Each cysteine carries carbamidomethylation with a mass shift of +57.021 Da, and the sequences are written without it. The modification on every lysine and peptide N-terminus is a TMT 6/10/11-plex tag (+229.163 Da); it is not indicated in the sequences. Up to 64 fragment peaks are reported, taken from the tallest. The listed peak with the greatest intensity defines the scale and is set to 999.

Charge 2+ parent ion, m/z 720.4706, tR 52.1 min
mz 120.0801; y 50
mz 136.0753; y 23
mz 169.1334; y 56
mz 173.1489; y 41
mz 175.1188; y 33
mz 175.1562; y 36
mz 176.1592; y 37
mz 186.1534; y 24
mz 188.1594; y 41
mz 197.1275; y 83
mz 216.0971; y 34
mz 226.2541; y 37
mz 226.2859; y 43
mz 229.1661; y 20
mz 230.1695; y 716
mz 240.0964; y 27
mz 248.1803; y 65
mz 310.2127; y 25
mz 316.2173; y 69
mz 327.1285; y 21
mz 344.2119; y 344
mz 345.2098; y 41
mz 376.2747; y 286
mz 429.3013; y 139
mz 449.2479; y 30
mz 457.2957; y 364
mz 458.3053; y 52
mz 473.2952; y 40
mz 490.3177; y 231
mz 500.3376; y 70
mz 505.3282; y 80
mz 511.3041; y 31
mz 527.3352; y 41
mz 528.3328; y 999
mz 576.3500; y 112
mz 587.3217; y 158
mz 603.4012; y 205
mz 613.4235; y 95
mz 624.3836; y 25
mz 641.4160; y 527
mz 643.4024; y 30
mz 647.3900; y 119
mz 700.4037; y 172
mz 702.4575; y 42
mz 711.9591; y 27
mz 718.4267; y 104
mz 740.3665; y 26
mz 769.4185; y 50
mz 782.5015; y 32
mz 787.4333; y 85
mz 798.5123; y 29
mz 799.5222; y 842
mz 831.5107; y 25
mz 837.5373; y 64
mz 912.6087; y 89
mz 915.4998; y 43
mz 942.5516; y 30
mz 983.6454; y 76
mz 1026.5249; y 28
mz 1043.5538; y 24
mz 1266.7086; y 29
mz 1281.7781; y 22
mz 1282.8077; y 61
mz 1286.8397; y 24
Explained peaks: 376.27 (y1) | 490.32 (y2) | 603.40 (y3) | 799.52 (y5) | 912.61 (y6) | 983.65 (y7) | 344.21 (b1) | 457.30 (b2) | 528.33 (b3) | 641.42 (b4) | 837.54 (b6) | 473.30 (y2-NH3) | 782.50 (y5-NH3) | 511.30 (b3-NH3) | 316.22 (a1) | 429.30 (a2) | 500.34 (a3) | 613.42 (a4) | 711.96 (p-NH3²⁺) | 169.13 (PV-CO internal) | 197.13 (PV internal) | 310.21 (IPV internal) | 230.17 (tag ion)
Likeliest peptide: NLAIPVINK, probability 0.99
PTMs: only the fixed ones; Formula: C61[13C]8H120N14[15N]2O16; Mass error: -0.8 ppm; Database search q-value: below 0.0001; Protein match: Rap1 GTPase-GDP dissociation stimulator 1 (RAP1GDS1, P52306); Observed mass: 1438.927 Da; Order not shown by the fragments: P5-V6

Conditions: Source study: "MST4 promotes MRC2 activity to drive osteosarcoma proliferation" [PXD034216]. Organism: Homo sapiens. Sample details: strain: SaOS-2; material: osteosarcoma cells; tmt mix: MST4 overexpression and empty vector control, three replicates each. Digested with trypsin. How were the spectra acquired? On Orbitrap Fusion, using HCD.